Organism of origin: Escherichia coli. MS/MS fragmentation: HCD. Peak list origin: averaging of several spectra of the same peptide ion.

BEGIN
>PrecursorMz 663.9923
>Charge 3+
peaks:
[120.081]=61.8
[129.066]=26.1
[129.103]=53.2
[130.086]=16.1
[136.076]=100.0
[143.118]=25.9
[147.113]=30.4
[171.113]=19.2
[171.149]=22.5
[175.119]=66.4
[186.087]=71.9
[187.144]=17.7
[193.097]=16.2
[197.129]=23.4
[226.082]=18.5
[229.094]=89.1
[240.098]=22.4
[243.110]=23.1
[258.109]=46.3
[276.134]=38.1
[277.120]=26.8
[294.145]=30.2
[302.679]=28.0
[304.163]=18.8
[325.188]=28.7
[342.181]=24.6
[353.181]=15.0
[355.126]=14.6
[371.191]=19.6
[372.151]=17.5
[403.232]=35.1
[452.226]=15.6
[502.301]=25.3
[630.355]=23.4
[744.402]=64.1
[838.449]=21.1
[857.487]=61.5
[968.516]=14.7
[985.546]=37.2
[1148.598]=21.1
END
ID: GQIQE[Carboxy]NQYQLNQVVER (confidence 99%)
Modifications: carboxylation on E5
Formula: C83H132N26O31
Monoisotopic mass: 1988.9552 Da
Cleavages seen: 9 of 15
Taxon: Escherichia coli
Ions assigned: {"y1": 175.119, "y2": 304.163, "y3": 403.232, "y4": 502.301, "y5": 630.355, "y6": 744.402, "y7": 857.487, "y8": 985.546, "b2": 186.087, "y8-NH3": 968.516, "NQ internal": 243.110, "NQV internal": 342.181, "immonium Y": 136.076}